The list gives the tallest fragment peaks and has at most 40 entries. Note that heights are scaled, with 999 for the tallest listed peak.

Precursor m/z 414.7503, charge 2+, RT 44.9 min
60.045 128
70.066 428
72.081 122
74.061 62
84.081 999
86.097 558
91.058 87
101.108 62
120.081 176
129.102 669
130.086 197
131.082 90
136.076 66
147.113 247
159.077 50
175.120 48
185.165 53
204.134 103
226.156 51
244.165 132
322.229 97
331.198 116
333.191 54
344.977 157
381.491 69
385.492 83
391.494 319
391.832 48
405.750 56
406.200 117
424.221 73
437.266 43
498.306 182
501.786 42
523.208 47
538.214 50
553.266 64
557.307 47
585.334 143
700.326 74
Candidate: RLIDSPK (prob. 0.90)
Molecular formula: C36H65N11O11
Error: -0.5 ppm
Backbone bonds with an ion: 3 of 6
Source protein: 2,3-bisphosphoglycerate-independent phosphoglycerate mutase (gpmI, P64269)
Residues: 352-358
Observed mass: 827.486 Da
Ion assignments: immonium S = 60.045, immonium P = 70.066, immonium K-NH3 = 84.081, immonium L/I = 86.097, immonium K = 101.108, y1-H2O = 129.102, y1-NH3 = 130.086, y1 = 147.113, y2-H2O = 226.156, y2 = 244.165, y3 = 331.198, precursor-H2O 2+ = 405.750, b4 = 498.306, b5 = 585.334

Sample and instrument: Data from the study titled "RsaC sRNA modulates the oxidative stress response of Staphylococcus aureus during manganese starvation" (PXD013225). The biological source of the sample is Staphylococcus aureus. Experimental condition: material: cytoplasmic proteins; method: label-free nanoLC-MS/MS. Peptides were generated by digestion with trypsin.